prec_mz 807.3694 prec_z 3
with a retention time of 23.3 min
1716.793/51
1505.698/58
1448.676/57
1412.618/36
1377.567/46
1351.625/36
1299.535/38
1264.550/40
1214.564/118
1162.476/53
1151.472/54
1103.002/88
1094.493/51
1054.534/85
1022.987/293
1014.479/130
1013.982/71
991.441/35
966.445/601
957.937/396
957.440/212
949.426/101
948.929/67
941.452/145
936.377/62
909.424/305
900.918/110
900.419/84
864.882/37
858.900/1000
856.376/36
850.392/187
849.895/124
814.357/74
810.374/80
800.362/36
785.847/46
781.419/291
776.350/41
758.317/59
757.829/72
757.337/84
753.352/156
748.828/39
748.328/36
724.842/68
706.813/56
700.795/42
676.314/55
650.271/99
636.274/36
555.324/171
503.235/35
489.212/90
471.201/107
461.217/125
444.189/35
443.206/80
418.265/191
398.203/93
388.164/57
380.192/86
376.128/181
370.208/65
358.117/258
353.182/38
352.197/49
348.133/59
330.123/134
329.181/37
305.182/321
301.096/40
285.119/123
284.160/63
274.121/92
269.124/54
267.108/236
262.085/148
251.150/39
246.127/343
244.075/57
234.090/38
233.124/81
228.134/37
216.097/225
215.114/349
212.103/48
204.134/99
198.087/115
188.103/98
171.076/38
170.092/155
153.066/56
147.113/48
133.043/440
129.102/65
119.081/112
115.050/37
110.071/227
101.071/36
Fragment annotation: 858.900 (y15++), 966.445 (y17++), 133.043 (immonium C(cam)), 957.937 (y17-NH3++), 246.127 (int C[+57.0215]I-CO), 305.182 (y3), 909.424 (y16++), 1022.987 (y18++), 781.419 (y7), 358.117 (b4-H2O), 267.108 (int EH), 110.071 (immonium H), 216.097 (b3), 957.440 (y17-H2O++), 418.265 (y4), 850.392 (y15-NH3++), 376.128 (b4), 555.324 (y5), 753.352 (y13++), 262.085 (int TC[+57.0215]), 941.452 (y8), 1014.479 (y18-NH3++), 461.217 (a5), 849.895 (y15-H2O++), 1214.564 (y10), 198.087 (b3-H2O), 900.918 (y16-NH3++), 471.201 (b5-H2O), 204.134 (y2), 188.103 (a3), 274.121 (int C[+57.0215]I), 489.212 (b5), 1103.002 (y19++), 380.192 (int EHL), 1054.534 (y9), 900.419 (y16-H2O++), 810.374 (y14++), 1013.982 (y18-H2O++), 724.842 (y12++), 129.102 (y1-H2O), 348.133 (a4), 1505.698 (y13), 388.164 (int C[+57.0215]IN), 244.075 (int TC[+57.0215]-H2O), 1448.676 (y12), 676.314 (y11++), 269.124 (int PNG), 1094.493 (y19-NH3++), 1716.793 (y15), 352.197 (int HLT), 147.113 (y1), 212.103 (int PN), 251.150 (int HL), 234.090 (int TC[+57.0215]-CO), 329.181 (int INT), 228.134 (int IN), 115.050 (b2), 1351.625 (y11), 503.235 (int PNGPH)
Peptide candidates:
- GGTC[+57.0215]INTPNGPHC[+57.0215]LC[+57.0215]PEHLTGK | secure, 99%
Elemental formula: C99H158N32O33S3
Cleavages seen: 19 of 21
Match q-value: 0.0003
Taxon: Mus musculus
Measured neutral mass: 2419.086 Da
Residues whose order the peaks leave open: P16-E17

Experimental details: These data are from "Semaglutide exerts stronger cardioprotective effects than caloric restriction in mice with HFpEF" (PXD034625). Material from Mus musculus was analysed. Experimental condition: material: blood plasma. Digested with trypsin. MS/MS fragmentation: HCD.